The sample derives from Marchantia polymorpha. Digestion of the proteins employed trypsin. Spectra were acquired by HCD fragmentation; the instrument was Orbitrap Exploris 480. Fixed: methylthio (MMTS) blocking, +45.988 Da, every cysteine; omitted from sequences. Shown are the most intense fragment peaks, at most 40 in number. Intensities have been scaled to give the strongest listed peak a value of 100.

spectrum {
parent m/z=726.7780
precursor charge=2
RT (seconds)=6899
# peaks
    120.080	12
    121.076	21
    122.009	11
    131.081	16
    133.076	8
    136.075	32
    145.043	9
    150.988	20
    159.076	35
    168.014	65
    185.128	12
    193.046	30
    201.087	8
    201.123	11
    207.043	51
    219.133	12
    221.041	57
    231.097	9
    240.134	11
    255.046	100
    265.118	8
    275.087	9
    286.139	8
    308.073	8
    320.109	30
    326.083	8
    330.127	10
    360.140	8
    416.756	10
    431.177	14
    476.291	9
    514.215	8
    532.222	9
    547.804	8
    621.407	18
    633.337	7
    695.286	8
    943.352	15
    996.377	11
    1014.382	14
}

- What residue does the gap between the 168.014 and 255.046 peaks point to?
  Measured gap 87.032 versus residue mass 87.032: a match to serine (S).

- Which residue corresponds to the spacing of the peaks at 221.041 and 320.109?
  The gap is 99.068, which matches valine (V), residue mass 99.068.

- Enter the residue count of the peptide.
  It contains 13 residues.

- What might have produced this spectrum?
  ACVYTTEEALASC
How sure: high
Close rivals: none close

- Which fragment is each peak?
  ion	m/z
y1	168.01
y2	255.05
y3	326.08
b2	221.04
b3	320.11
b8	943.35
b9	1014.38
y3-H2O	308.07
b9-H2O	996.38
a2	193.05
int. AS-CO	131.08
int. AS	159.08
int. AL	185.13
int. EA	201.09
int. TE	231.10
int. YT	265.12
int. EEA	330.13
int. TEE	360.14
int. TEEA	431.18
imm. Y	136.08

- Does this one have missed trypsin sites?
  No.

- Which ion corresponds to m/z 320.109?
  At m/z 320.109: b3, corresponding to the first 3 residues (ACV), charge 1+.